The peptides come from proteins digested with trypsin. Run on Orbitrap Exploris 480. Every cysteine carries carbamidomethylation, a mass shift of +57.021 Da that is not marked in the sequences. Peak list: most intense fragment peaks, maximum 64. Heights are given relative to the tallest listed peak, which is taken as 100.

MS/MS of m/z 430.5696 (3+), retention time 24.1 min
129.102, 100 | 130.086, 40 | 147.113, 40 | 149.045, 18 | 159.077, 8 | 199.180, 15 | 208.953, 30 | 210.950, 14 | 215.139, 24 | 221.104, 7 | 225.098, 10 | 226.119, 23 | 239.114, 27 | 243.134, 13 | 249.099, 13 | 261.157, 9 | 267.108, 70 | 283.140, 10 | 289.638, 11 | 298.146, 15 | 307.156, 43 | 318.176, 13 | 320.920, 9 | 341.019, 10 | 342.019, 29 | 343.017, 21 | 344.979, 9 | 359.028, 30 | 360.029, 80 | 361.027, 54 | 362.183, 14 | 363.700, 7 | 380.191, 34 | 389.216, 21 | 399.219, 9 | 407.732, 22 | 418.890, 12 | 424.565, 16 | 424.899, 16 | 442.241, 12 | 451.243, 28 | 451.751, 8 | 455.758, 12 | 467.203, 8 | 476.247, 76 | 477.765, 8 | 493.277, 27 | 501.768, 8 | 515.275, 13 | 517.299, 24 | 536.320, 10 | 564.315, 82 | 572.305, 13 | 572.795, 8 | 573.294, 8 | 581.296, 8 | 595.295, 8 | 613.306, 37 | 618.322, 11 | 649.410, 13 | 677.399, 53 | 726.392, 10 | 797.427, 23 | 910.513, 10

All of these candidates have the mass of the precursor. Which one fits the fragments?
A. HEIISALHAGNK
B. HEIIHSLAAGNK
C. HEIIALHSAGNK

Answer: C

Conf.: confident, 99%
Fragment assignments:
147.11: y1
261.16: y2
318.18: y3
389.22: y4
476.25: y5
613.31: y6
307.16: y6 2+
726.39: y7
363.70: y7 2+
797.43: y8
399.22: y8 2+
910.51: y9
455.76: y9 2+
267.11: b2
380.19: b3
493.28: b4
564.32: b5
677.40: b6
407.73: b7 2+
451.24: b8 2+
515.28: b10 2+
572.31: b11 2+
129.10: y1-H2O
130.09: y1-NH3
595.30: y6-H2O
249.10: b2-H2O
362.18: b3-H2O
442.24: b8-H2O 2+
477.77: b9-H2O 2+
239.11: a2
536.32: a5
424.57: precursor-H2O 3+
424.90: precursor-NH3 3+
159.08: int SA
215.14: int EI-CO
225.10: int HS
243.13: int EI